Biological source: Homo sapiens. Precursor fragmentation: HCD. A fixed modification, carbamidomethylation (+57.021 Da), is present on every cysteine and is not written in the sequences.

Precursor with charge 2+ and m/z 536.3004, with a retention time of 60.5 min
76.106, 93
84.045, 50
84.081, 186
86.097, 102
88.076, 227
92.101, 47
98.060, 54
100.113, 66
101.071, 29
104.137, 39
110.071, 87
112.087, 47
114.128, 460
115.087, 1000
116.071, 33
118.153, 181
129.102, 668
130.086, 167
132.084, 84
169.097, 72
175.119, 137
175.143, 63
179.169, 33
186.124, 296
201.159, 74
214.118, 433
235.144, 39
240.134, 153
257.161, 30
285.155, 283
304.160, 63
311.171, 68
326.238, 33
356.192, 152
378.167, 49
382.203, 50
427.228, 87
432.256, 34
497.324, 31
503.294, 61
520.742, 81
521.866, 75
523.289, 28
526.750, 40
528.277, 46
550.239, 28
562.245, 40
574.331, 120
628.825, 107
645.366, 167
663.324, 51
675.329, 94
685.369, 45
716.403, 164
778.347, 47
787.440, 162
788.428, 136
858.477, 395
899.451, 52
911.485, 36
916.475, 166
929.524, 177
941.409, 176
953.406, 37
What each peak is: 175.119 -> y1 +R, 432.256 -> y4 +LGS, 503.294 -> y5 +A, 574.331 -> y6 +A, 645.366 -> y7 +A, 716.403 -> y8 +A, 787.440 -> y9 +A, 858.477 -> y10 +A, 214.118 -> b3 +AAA, 285.155 -> b4 +A, 356.192 -> b5 +A, 427.228 -> b6 +A, 115.087 -> a2, 186.124 -> a3, 257.161 -> a4, 86.097 -> imm L/I, 112.087 -> imm R-NH3
Interpretation: AAAAAAAAALGSR - very strong
Formula: C44H78N16O15
Calculated monoisotopic mass: 1070.5833 Da
Backbone bonds with an ion: 8 of 12
Source protein: Homeobox even-skipped homolog protein 2 (EVX2, Q03828)
Order taken from the database: L10-S12